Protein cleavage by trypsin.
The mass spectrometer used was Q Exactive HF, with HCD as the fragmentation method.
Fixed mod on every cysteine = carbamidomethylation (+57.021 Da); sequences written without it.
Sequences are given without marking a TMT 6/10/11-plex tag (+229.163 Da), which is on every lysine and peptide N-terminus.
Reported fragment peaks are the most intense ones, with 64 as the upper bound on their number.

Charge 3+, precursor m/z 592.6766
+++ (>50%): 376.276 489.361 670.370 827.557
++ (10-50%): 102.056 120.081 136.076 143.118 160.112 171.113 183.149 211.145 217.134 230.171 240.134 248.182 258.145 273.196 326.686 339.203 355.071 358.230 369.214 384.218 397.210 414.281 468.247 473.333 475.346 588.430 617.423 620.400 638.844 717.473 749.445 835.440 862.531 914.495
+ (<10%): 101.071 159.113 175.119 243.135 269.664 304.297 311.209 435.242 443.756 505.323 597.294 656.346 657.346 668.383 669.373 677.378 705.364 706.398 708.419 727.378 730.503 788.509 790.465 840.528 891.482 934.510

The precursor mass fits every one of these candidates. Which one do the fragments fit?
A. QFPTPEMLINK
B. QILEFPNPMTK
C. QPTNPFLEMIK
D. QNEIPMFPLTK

Chosen: C (QPTNPFLEMIK).

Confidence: 0.99
Labelled peaks: 376.276 = y1, 489.361 = y2, 620.400 = y3, 749.445 = y4, 862.531 = y5, 358.230 = b1, 670.370 = b4, 914.495 = b6, 101.071 = Imm-Q, 102.056 = Imm-E, 120.081 = Imm-F, 230.171 = intact tag